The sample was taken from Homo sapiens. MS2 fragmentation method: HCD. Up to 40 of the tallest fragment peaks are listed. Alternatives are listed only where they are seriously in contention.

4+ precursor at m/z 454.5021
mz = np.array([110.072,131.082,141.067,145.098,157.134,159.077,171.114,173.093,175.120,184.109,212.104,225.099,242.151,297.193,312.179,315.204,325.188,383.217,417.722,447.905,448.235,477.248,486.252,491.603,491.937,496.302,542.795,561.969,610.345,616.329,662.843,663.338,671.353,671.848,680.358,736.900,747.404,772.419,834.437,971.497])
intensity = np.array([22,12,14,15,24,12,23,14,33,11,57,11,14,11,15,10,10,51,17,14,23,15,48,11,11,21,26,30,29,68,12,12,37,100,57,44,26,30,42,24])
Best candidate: IGTAIQFLHSHNIAHR [99%]
Modifications: none
Error: +5.1 ppm
Bonds covered: 14 of 15
From protein: MAP kinase-activated protein kinase 3 (MAPKAPK3, Q16644)
Neutral mass: 1813.979 Da
Annotation:
mz,ion
110.072,imm. H
131.082,internal GT-CO
141.067,internal GT-H2O
145.098,internal TA-CO
159.077,internal GT
171.114,b2
173.093,internal TA
175.120,y1
225.099,internal HS
242.151,internal IQ
312.179,y2
325.188,b4-H2O
383.217,y3
417.722,y7(2+)
477.248,y8-H2O(2+)
486.252,y8(2+)
491.603,y12(3+)
491.937,y12(3+) iso1
496.302,y4
542.795,y9(2+)
610.345,y5
616.329,y10(2+)
671.353,y11-H2O(2+)
671.848,y11-NH3(2+)
680.358,y11(2+)
736.900,y12(2+)
747.404,y6
772.419,y13(2+)
834.437,y7
971.497,y8